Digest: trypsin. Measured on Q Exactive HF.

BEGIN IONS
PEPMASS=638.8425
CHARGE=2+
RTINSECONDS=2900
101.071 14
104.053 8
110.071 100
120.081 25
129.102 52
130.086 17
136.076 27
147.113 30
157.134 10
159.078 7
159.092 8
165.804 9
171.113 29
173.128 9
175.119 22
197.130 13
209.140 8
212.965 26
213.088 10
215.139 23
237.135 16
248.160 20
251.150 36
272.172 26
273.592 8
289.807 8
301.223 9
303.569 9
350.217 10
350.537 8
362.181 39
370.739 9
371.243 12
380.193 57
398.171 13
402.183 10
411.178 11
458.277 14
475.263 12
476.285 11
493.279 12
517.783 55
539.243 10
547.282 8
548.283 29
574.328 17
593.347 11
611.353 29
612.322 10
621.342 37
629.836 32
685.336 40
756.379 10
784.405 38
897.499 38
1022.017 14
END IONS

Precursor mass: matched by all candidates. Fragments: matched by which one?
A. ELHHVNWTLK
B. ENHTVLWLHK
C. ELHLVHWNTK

Answer: C (ELHLVHWNTK). The matched b and y ions number 5 for A, 2 for B and 10 for C.

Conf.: 99%
What each peak is: 110.071 (immonium H); 129.102 (y1-18); 130.086 (y1-17); 147.113 (y1); 159.092 (immonium W); 209.140 (int. VH-28); 215.139 (a2); 237.135 (int. VH); 248.160 (y2); 251.150 (int. LH); 350.217 (int. HLV); 362.181 (b3-18); 380.193 (b3); 475.263 (b4-18); 493.279 (b4); 517.783 (y8^2); 548.283 (y4); 574.328 (y9^2); 629.836 (prec-18^2); 685.336 (y5); 784.405 (y6); 897.499 (y7)